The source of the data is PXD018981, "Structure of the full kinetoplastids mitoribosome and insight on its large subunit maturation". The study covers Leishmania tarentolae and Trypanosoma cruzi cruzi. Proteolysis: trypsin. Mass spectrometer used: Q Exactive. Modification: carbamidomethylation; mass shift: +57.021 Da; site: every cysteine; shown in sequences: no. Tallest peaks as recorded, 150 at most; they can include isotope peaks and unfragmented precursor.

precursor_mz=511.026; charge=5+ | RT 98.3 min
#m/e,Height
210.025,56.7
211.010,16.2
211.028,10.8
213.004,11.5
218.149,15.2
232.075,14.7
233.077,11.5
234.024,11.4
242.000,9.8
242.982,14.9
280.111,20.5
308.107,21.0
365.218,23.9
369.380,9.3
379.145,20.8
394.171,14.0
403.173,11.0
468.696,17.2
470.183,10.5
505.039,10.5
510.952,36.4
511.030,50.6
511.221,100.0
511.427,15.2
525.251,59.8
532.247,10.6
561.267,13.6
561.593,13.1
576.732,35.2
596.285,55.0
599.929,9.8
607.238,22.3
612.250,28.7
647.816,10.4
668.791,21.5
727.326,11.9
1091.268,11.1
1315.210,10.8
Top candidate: TCHAHPTMSEALKEACMACFAK, 99%
Chemical formula: C105H167N31O33S5 | Calculated mass: 2550.0946 Da | Bonds covered: 12 of 21 | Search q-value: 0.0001 | Neutral mass: 2550.094 Da | Stretches of unproven order: T1-A4, P6-T7, S9-E10, K13-C16, A21-K22
Annotated peaks: 218.149 y2, 232.075 internal AC, 280.111 internal CF-CO, 308.107 internal CF, 365.218 y3, 379.145 internal ACF, 394.171 b7-H2O(2+), 403.173 b7(2+), 468.696 b8(2+), 470.183 b4, 525.251 y4, 576.732 b10(2+), 596.285 y5, 607.238 b5, 612.250 b11(2+), 668.791 b12(2+), 727.326 y6